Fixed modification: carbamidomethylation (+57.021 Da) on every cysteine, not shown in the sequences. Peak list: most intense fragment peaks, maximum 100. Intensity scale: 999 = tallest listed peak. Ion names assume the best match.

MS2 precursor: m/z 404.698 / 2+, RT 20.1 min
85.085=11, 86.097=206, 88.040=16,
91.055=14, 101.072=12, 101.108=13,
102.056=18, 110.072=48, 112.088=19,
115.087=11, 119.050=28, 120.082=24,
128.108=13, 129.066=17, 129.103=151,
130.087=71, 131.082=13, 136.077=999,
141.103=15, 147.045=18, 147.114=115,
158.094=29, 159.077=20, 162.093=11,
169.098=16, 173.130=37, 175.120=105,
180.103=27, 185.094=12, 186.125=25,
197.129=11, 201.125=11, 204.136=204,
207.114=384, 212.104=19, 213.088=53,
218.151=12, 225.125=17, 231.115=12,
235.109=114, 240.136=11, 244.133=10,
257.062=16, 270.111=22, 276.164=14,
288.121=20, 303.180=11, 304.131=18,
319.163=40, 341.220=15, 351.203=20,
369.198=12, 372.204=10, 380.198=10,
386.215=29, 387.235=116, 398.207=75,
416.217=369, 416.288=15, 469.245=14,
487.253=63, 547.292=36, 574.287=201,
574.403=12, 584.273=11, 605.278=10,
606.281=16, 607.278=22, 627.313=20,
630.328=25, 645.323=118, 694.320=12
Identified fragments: 147.114 is y1+ +K | 204.136 is y2+ +G | 319.163 is y3+ +D | 416.217 is y4+ +P | 487.253 is y5+ +A | 244.133 is y5++ | 574.287 is y6+ +S | 645.323 is y7+ +A | 235.109 is b2+ +YA | 129.103 is y1-H2O+ | 130.087 is y1-NH3+ | 186.125 is y2-H2O+ | 398.207 is y4-H2O+ | 469.245 is y5-H2O+ | 627.313 is y7-H2O+ | 304.131 is b3-H2O+ | 207.114 is a2+ | 131.082 is int(AS-CO) | 141.103 is int(AP-CO) | 159.077 is int(AS) | 169.098 is int(AP) | 185.094 is int(PD-CO) | 213.088 is int(PD) | 270.111 is int(PDG) | 88.040 is immonium D | 101.108 is immonium K | 136.077 is immonium Y
Candidate: YASAPDGK (prob. 99%)
PTMs: none
Chemical formula: C35H53N9O13
Intensity explained: 73%
Cleavages seen: 7 of 7
Species: Bombyx mori
Order not shown by the fragments: none

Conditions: The biological material was derived from Bombyx mori. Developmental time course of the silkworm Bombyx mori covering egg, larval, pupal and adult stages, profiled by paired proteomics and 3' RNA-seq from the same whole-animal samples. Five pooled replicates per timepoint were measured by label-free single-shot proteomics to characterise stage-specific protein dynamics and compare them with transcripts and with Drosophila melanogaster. Conditions of this sample: material: whole animal; time: egg, freshly laid (white); stage: egg. The protease used was trypsin. Spectra were recorded on Orbitrap Exploris 480 using HCD fragmentation.